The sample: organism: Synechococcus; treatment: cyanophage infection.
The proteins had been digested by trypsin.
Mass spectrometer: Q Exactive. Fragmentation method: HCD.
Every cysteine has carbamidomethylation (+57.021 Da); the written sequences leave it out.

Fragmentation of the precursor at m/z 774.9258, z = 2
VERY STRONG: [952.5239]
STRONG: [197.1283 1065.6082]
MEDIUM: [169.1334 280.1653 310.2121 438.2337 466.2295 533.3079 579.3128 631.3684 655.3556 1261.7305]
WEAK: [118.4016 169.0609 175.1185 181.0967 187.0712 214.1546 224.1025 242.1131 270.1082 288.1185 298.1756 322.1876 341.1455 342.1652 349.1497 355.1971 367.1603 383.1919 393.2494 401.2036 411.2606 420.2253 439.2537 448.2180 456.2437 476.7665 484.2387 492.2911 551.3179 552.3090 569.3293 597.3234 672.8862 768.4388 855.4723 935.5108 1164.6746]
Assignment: EGTPVLPSIYGLFR
Match confidence: very high, 99%
Modified residues: none
Chemical formula: C73H113N17O20
Monoisotopic mass: 1547.8348 Da
Mass error: +1.5 ppm
Explained intensity: 88%
Backbone bonds with an ion: 11 of 13
Order not shown by the fragments: E1-G2, G11-L12
Ions assigned:
169.0609  b2-18
169.1334  internal PV-28
175.1185  y1
187.0712  b2
197.1283  internal PV
270.1082  b3-18
280.1653  internal TPV-18
288.1185  b3
298.1756  internal TPV
310.2121  internal PVL
322.1876  y2
355.1971  internal GTPV
367.1603  b4-18
411.2606  internal TPVL
456.2437  a5
466.2295  b5-18
476.7665  y8^2
484.2387  b5
492.2911  y4
533.3079  y9^2
569.3293  a6
579.3128  b6-18
597.3234  b6
631.3684  y11^2
655.3556  y5
672.8862  y12-18^2
768.4388  y6
855.4723  y7
952.5239  y8
1065.6082  y9
1164.6746  y10
1261.7305  y11